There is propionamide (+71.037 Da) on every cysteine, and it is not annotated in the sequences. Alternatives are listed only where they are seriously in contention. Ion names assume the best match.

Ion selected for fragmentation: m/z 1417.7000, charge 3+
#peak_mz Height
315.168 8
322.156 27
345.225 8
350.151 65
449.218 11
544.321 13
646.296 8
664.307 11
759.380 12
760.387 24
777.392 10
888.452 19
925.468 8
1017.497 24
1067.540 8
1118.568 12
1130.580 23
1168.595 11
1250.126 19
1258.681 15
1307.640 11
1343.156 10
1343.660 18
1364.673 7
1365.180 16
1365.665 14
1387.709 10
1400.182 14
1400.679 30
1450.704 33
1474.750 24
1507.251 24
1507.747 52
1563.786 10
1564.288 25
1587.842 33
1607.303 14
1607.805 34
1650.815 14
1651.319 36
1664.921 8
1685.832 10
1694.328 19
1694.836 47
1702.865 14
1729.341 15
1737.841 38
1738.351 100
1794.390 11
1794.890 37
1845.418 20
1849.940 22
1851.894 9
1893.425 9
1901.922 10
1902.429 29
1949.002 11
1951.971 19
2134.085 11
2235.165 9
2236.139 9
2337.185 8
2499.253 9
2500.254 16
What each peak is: 345.225 is y3; 544.321 is y5; 760.387 is y7; 888.452 is y8; 1017.497 is y9; 1130.580 is y10; 1258.681 is y11; 1387.709 is y12; 1474.750 is y13; 1587.842 is y14; 1702.865 is y15; 1849.940 is y16; 925.468 is y16²⁺; 1949.002 is y17; 2134.085 is y19; 1067.540 is y19²⁺; 1168.595 is y21²⁺; 2499.253 is y22; 1250.126 is y22²⁺; 1307.640 is y23²⁺; 1343.156 is y24²⁺; 1400.182 is y25²⁺; 1450.704 is y26²⁺; 1507.251 is y27²⁺; 1563.786 is y28²⁺; 1607.303 is y29²⁺; 1650.815 is y30²⁺; 1694.328 is y31²⁺; 1737.841 is y32²⁺; 1794.390 is y33²⁺; 1901.922 is y35²⁺; 350.151 is b2; 449.218 is b3; 664.307 is b5; 777.392 is b6; 1685.832 is y15-NH3; 1729.341 is y32-NH3²⁺; 1893.425 is y35-NH3²⁺; 646.296 is b5-H2O; 759.380 is b6-H2O; 322.156 is a2; 315.168 is internal VNT; 1343.660 is y24²⁺ 13C; 1400.679 is y25²⁺ 13C; 1507.747 is y27²⁺ 13C; 1564.288 is y28²⁺ 13C; 1607.805 is y29²⁺ 13C; 1651.319 is y30²⁺ 13C; 1694.836 is y31²⁺ 13C; 1738.351 is y32²⁺ 13C; 1794.890 is y33²⁺ 13C; 1902.429 is y35²⁺ 13C; 2500.254 is y22 13C
Sequence: YWVNTLSSSSLLTNADYTTGQVFDLSEKLEQSEAQLGR, 99%
PTMs: none | Elemental formula: C186H288N48O66 | Mass error: +3.0 ppm | Species: Homo sapiens

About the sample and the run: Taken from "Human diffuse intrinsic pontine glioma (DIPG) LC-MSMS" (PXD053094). The sample was prepared from Homo sapiens. Experimental condition: material: anti-Flag immunoprecipitate from whole-cell lysate; extract: Flag affinity pull-down, SDS-PAGE gel bands. The protein sample was treated with trypsin for digestion. The peptide ions were fragmented by HCD; the mass spectrometer was Q Exactive HF.